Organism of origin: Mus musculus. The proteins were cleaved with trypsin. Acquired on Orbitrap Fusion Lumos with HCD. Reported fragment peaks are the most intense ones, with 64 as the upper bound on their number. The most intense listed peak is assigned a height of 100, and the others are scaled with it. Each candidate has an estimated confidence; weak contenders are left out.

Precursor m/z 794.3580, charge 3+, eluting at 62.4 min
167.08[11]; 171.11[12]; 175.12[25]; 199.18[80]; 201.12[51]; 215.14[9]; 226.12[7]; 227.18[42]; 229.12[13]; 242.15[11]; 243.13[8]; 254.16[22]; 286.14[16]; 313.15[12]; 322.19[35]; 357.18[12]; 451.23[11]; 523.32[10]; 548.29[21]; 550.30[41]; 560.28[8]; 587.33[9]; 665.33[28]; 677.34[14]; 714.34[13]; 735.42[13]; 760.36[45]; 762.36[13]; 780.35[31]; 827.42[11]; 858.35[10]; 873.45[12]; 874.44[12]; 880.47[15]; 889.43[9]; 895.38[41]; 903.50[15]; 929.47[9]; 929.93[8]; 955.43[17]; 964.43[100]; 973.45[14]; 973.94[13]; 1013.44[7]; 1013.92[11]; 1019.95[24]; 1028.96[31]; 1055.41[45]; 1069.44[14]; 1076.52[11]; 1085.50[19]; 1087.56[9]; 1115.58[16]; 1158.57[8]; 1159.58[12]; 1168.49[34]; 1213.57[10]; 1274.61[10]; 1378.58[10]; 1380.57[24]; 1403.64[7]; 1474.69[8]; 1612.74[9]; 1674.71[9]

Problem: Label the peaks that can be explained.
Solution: y1 (175.12); y2 (322.19); y3 (451.23); y3++ (226.12); y4 (550.30); y5 (665.33); y6 (780.35); y7 (895.38); y8 (1055.41); y9 (1168.49); y11 (1380.57); b2 (227.18); y14-H3PO4 (1674.71); y16-H3PO4++ (964.43); y17-H3PO4++ (1028.96); y17-NH3++ (1069.44); y18-H3PO4++ (1085.50); b8-H3PO4 (903.50); b10-H3PO4 (1115.58); a2 (199.18); internal-DL-CO (201.12); internal-LE-CO (215.14); internal-DL (229.12); internal-LE (243.13); internal-PR (254.16)

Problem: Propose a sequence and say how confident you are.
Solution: ILEPRPQS(+79.97)PDLC(+57.02)DDDVEFR (prob. 99%)

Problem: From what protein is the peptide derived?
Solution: Septin-4 (Septin4, P28661), residues 61 to 79.

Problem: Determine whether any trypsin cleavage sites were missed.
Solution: No missed cleavages.